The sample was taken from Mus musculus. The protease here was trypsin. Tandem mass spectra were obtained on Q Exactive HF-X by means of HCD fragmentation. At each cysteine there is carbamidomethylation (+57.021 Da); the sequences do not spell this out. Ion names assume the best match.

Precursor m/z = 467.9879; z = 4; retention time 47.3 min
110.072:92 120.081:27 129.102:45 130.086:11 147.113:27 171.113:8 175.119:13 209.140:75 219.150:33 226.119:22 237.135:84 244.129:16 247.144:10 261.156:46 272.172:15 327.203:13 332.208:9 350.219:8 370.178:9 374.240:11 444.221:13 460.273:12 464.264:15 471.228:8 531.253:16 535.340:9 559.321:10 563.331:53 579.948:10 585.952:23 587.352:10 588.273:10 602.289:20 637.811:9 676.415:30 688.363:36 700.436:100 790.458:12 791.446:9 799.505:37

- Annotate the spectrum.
  imm. H (110.072) | imm. F (120.081) | b2 (171.113) | y1 (175.119) | GSV-H2O internal (226.119) | GSV internal (244.129) | y7(2+) (370.178) | y4 (444.221) | y13(3+) (471.228) | y5 (531.253) | y17(3+) (585.952) | y11(2+) (588.273) | y6 (602.289) | y12(2+) (637.811)

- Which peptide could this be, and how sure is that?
  LGSVTHVTTFSHASPGN(deam)R
How sure: 0.95
Close rivals: n/a

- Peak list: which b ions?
  b2.